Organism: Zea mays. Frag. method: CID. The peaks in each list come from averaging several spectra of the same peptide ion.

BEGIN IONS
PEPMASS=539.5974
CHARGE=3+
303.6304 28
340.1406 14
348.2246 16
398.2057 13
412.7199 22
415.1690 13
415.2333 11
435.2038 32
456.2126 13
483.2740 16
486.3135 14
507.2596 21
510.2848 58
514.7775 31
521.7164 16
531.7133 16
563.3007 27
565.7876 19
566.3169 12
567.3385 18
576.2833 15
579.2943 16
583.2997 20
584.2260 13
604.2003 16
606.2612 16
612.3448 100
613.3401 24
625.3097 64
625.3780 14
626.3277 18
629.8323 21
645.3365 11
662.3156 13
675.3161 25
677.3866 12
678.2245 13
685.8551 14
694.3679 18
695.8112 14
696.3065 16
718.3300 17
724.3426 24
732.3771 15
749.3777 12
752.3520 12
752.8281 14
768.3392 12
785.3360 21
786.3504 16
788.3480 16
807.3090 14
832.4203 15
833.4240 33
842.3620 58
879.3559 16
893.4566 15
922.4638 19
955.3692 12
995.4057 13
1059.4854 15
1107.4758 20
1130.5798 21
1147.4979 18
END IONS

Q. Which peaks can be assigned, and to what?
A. b5+ = 612.3448 | y5+ = 625.3097 | y7+ = 842.3620 | y4+ = 510.2848 | b5+ M+1 = 613.3401 | y6+ = 785.3360 | b9+ = 1107.4758 | y6+ M+1 = 786.3504 | y11++ M+1 = 696.3065 | b7+ = 832.4203 | y11++ = 695.8112 | y12++ = 752.3520

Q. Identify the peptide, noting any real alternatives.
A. IIHFTYGC(cam)DYSLK
Certainty: high

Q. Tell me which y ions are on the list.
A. y4, y5, y6, y7, y11 and y12.